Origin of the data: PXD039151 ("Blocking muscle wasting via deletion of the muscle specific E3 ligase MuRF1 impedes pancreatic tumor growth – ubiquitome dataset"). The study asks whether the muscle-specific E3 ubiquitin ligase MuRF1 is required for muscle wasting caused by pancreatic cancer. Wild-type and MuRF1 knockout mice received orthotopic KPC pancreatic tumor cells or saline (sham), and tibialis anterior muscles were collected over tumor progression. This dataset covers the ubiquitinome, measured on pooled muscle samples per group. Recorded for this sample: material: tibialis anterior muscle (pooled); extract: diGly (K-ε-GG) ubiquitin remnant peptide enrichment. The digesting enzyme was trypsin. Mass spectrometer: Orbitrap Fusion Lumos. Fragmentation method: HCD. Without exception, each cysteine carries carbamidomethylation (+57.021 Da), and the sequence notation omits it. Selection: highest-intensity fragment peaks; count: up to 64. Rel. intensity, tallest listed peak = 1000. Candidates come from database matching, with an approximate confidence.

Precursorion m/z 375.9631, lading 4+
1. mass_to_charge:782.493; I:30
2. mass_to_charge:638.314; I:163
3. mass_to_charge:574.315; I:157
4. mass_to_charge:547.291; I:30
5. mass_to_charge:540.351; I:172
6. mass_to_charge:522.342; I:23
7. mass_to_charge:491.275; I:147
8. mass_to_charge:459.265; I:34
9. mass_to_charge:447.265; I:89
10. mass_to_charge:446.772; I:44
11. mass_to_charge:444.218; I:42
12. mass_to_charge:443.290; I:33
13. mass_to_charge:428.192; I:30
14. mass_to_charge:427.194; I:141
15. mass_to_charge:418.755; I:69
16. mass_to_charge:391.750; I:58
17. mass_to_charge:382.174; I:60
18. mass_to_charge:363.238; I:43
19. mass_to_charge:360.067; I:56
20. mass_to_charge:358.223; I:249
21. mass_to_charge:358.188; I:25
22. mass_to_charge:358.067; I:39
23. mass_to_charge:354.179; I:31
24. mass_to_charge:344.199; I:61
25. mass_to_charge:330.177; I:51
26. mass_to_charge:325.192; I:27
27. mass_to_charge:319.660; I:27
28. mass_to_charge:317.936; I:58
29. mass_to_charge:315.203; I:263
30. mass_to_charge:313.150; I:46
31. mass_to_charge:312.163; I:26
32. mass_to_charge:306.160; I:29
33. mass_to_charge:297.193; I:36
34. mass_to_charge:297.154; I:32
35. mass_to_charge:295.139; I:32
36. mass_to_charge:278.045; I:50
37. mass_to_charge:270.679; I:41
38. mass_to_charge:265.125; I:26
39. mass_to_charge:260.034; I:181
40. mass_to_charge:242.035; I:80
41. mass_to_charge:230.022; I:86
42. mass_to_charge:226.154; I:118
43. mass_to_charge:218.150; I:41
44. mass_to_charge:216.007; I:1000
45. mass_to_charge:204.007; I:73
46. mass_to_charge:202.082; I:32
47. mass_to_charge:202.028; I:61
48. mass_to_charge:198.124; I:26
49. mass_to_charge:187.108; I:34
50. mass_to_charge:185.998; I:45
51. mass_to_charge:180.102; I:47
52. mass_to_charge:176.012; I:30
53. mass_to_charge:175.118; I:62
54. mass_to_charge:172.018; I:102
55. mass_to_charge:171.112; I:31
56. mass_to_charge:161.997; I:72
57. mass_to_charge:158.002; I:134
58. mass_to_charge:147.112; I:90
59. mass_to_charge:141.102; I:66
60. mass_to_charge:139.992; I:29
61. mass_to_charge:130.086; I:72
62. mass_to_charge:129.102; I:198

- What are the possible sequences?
  KSNNFQK(+114.04)PKPAK (99%)

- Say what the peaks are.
  y1: 147.112
y2: 218.150
y3: 315.203
y5: 540.351
y5(2+): 270.679
y6: 782.493
y6(2+): 391.750
b3: 330.177
b4: 444.218
y1-18: 129.102
y1-17: 130.086
y3-18: 297.193
y7-17(2+): 447.265
b2-18: 198.124
b3-18: 312.163
b3-17: 313.150
b4-17: 427.194

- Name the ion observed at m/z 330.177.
  Peak at m/z 330.177, assigned b3: the first 3 residues (KSN), charge 1+.

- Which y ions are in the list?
  y1, y2, y3, y5 and y6.

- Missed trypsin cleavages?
  The sequence shows 1: after K1.